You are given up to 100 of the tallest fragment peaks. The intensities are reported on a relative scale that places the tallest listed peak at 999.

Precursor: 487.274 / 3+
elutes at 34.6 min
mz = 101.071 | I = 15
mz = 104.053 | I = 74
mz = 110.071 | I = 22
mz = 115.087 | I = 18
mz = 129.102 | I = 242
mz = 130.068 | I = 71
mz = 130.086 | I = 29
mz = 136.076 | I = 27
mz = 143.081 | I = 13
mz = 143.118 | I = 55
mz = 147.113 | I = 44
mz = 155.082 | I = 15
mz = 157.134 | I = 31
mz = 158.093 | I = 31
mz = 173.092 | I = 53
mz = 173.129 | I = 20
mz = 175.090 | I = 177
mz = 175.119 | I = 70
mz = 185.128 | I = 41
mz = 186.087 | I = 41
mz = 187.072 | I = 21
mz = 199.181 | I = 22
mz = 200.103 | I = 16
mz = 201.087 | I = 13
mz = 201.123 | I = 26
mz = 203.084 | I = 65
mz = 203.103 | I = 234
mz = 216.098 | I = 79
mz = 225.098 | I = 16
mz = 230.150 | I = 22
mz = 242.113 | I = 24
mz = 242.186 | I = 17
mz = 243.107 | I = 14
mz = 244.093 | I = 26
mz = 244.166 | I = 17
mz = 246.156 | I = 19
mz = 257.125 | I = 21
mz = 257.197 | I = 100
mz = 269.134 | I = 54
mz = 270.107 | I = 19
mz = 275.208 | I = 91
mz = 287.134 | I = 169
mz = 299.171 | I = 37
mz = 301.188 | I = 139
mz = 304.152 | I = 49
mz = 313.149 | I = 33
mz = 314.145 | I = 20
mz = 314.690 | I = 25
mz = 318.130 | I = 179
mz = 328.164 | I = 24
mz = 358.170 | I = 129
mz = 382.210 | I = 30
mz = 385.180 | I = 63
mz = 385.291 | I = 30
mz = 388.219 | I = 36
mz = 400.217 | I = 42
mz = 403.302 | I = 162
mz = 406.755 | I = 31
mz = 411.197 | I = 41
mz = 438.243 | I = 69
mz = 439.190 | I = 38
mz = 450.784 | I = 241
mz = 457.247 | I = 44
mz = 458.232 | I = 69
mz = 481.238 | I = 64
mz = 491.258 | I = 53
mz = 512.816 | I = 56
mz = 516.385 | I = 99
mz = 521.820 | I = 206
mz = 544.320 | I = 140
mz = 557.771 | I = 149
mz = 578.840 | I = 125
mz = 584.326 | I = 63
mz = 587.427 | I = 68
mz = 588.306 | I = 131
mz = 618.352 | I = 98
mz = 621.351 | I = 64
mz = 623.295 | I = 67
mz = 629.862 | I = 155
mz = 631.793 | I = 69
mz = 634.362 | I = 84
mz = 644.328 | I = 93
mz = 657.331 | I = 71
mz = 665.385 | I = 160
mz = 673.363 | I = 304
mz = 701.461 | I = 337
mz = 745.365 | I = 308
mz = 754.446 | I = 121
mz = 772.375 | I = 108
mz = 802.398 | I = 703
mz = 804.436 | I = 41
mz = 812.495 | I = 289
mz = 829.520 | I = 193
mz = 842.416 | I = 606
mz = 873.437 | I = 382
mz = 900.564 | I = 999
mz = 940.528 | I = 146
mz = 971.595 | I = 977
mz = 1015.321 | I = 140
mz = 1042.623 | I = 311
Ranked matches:
- MATNAAAQNAIKKK - 0.99
Elemental formula: C61H110N20O19S | Intensity explained: 46% | Bonds covered: 12 of 13 | Taxon: Mus musculus | Measured neutral mass: 1458.800 Da | Stretches of unproven order: M1-A2
Marked peaks:
101.071: imm. Q
104.053: imm. M
129.102: y1-H2O
130.086: y1-NH3
147.113: y1
175.090: a2
203.084: b2
257.125: int NAA
257.197: y2-H2O
275.208: y2
287.134: int ATN
299.171: int NAI
314.145: int AQN
358.170: int ATNA
385.180: int AAQN
385.291: y3-H2O
403.302: y3
406.755: y7-NH3²⁺
450.784: y8²⁺
516.385: y4
521.820: y10²⁺
578.840: y11²⁺
587.427: y5
701.461: y6
812.495: y7-NH3
829.520: y7
900.564: y8
971.595: y9
1042.623: y10

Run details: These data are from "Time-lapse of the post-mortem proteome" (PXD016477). The sample was taken from Mus musculus. Sample details: strain: CBB6F1; material: mandible (dentary); genotype: wild type; treatment: post-mortem at 21 °C; time: 24 h post-mortem. Digestion enzyme: trypsin. Spectra from Q Exactive.